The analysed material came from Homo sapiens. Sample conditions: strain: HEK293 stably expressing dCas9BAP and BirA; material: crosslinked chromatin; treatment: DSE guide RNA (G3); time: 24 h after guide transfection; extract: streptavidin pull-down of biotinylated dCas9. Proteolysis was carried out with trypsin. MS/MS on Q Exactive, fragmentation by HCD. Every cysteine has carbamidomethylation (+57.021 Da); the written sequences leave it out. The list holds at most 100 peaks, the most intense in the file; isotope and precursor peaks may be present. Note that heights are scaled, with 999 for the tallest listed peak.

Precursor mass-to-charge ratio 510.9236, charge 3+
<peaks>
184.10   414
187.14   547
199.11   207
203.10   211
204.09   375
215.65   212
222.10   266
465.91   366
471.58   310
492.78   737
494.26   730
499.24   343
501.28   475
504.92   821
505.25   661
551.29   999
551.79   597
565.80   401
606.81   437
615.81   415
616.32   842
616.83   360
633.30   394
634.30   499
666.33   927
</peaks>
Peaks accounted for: 215.65 (y3²⁺ +VRR) | 494.26 (y7²⁺) | 551.29 (y8²⁺ +N) | 615.81 (y9²⁺ +E) | 666.33 (y10²⁺ +T) | 606.81 (y9-H2O²⁺) | 504.92 (precursor-H2O³⁺) | 505.25 (precursor-H2O³⁺ M+1) | 551.79 (y8²⁺ M+1)
Top hit: QATENAK(succ)EEVRR
Confidence: 40%
Neutral mass: 1529.749 Da